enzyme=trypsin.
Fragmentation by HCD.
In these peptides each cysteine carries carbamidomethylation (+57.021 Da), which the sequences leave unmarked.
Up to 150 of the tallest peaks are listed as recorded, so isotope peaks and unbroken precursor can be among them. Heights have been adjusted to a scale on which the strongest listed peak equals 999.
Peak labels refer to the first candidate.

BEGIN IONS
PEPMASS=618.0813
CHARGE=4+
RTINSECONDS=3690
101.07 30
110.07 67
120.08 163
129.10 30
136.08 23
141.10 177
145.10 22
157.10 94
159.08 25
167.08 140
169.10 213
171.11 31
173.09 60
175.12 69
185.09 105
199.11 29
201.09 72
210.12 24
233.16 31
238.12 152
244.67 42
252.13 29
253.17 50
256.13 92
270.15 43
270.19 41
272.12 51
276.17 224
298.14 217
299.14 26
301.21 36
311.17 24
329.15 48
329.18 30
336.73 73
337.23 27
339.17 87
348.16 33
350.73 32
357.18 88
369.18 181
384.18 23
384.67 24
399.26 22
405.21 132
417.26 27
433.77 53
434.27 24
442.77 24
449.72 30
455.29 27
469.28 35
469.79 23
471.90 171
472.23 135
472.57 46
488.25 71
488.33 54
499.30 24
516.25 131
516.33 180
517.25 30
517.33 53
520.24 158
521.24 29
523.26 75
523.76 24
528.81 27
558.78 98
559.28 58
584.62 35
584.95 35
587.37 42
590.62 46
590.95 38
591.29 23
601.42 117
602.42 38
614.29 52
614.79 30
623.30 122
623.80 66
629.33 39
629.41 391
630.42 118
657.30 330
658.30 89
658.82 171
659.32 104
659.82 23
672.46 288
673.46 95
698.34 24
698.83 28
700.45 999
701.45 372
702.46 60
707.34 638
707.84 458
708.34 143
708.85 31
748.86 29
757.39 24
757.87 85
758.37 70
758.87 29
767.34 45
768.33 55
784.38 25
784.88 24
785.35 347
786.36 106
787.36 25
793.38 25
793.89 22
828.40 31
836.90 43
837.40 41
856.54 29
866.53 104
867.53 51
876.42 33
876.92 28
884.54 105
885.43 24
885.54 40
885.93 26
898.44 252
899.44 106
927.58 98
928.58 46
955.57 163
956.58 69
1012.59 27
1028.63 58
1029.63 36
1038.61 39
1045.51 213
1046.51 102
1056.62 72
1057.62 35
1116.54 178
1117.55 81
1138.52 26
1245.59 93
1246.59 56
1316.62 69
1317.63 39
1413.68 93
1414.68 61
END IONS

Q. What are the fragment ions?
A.
175.12,y1 +R
276.17,y2 +T
405.21,y3 +E
520.24,y4 +D
657.30,y5 +H
329.15,y5(2+)
785.35,y6 +Q
898.44,y7 +I
449.72,y7(2+)
1045.51,y8 +F
523.26,y8(2+)
1116.54,y9 +A
558.78,y9(2+)
1245.59,y10 +E
623.30,y10(2+)
1316.62,y11 +A
658.82,y11(2+)
1413.68,y12 +P
707.34,y12(2+)
471.90,y12(3+)
757.87,y13(2+) +T
793.38,y14(2+) +A
836.90,y15(2+) +S
885.43,y16(2+) +P
590.62,y16(3+)
270.19,b2 +LR
417.26,b3 +F
516.33,b4 +V
629.41,b5 +L
700.45,b6 +A
350.73,b6(2+)
399.26,b7(2+) +P
884.54,b8 +S
442.77,b8(2+)
955.57,b9 +A
1056.62,b10 +T
528.81,b10(2+)
767.34,y6-18
768.33,y6-17
384.18,y6-18(2+)
384.67,y6-17(2+)
698.34,y12-18(2+)
698.83,y12-17(2+)
748.86,y13-18(2+)
784.38,y14-18(2+)
876.42,y16-18(2+)
253.17,b2-17
499.30,b4-17
866.53,b8-18
433.77,b8-18(2+)
469.28,b9-18(2+)
1038.61,b10-18
488.33,a4
601.42,a5
672.46,a6
856.54,a8
927.58,a9
1028.63,a10
141.10,int(AP-28)
145.10,int(AT-28)
157.10,int(PS-28)
159.08,int(SA)
167.08,int(PS-18)
169.10,int(AP)
171.11,int(TP-28)
173.09,int(AT)
185.09,int(PS)
199.11,int(TP)
201.09,int(AE)
238.12,int(APS-18)
252.13,int(ATP-18)
256.13,int(APS)
270.15,int(ATP)
272.12,int(AEA)
298.14,int(PAE)
348.16,int(EAF)
357.18,int(PSAT)
369.18,int(PAEA)
516.25,int(PAEAF)
629.33,int(PAEAFI)
101.07,Imm-Q
110.07,Imm-H
120.08,Imm-F
299.14,int(PAE) iso1
434.27,b8-18(2+) iso1
469.79,b9-18(2+) iso1
472.23,y12(3+) iso1
472.57,y12(3+) iso2
517.25,int(PAEAF) iso1
517.33,b4 iso1
521.24,y4 iso1
523.76,y8(2+) iso1
559.28,y9(2+) iso1
590.95,y16(3+) iso1
591.29,y16(3+) iso2
602.42,a5 iso1
623.80,y10(2+) iso1
630.42,b5 iso1
658.30,y5 iso1
659.32,y11(2+) iso1
659.82,y11(2+) iso2
673.46,a6 iso1
701.45,b6 iso1
702.46,b6 iso2
707.84,y12(2+) iso1
708.34,y12(2+) iso2
708.85,y12(2+) iso3
758.37,y13(2+) iso1
758.87,y13(2+) iso2
784.88,y14-18(2+) iso1
786.36,y6 iso1
787.36,y6 iso2
793.89,y14(2+) iso1
837.40,y15(2+) iso1
867.53,b8-18 iso1
876.92,y16-18(2+) iso1
885.54,b8 iso1
885.93,y16(2+) iso1
899.44,y7 iso1
928.58,a9 iso1
956.58,b9 iso1
1029.63,a10 iso1
1046.51,y8 iso1
1057.62,b10 iso1
1117.55,y9 iso1
1246.59,y10 iso1
1317.63,y11 iso1
1414.68,y12 iso1

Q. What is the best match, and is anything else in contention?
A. {"LRFVLAPSATPAEAFIQHDETR": "confident, 99%"}